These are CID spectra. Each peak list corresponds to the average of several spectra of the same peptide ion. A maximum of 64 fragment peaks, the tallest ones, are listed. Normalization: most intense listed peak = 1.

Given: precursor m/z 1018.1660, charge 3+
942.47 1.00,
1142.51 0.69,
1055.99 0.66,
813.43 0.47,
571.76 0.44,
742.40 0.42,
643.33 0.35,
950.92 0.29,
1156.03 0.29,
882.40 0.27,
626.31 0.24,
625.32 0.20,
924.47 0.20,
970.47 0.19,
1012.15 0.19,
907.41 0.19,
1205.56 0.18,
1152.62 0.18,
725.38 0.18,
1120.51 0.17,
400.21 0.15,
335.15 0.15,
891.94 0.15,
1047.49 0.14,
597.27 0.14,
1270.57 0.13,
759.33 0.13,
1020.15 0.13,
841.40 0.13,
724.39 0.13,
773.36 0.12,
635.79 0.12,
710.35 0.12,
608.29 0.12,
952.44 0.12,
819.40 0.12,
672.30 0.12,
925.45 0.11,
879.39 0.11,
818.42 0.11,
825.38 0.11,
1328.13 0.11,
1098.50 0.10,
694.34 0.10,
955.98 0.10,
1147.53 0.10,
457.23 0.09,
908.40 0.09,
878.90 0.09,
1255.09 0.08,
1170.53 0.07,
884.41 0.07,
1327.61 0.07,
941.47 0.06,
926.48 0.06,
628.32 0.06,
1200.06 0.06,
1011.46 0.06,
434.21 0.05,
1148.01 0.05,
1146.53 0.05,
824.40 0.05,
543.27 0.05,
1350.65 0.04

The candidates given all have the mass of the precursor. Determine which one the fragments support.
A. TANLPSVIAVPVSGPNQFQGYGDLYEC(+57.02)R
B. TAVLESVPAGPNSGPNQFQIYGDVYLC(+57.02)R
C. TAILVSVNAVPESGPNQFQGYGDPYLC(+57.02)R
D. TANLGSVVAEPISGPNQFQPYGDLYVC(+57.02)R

Answer: D, TANLGSVVAEPISGPNQFQPYGDLYVC(+57.02)R. Looking at matched b and y ions, we get 3 for A, 4 for B, 2 for C and 26 for D.

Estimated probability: 99%
Ions assigned:
y2 335.15
b4 400.21
y3 434.21
b5 457.23
y9++ 571.76
y4 597.27
b7-H2O 625.32
b7-NH3 626.31
y10++ 635.79
b7 643.33
y5 710.35
b8-H2O 724.39
b8-NH3 725.38
b8 742.40
y12++ 773.36
b9 813.43
y6 825.38
y14++ 878.90
y14++ iso1 879.39
y7 882.40
y15++ 907.41
b10-H2O 924.47
b10-NH3 925.45
b10 942.47
y16++ 950.92
precursor-H2O+++ 1012.15
y18-NH3++ 1047.49
y18++ 1055.99
y19++ 1120.51
y9 1142.51
y20-NH3++ 1147.53
b12 1152.62
y20++ 1156.03
y21++ 1205.56
y22++ 1255.09
y10 1270.57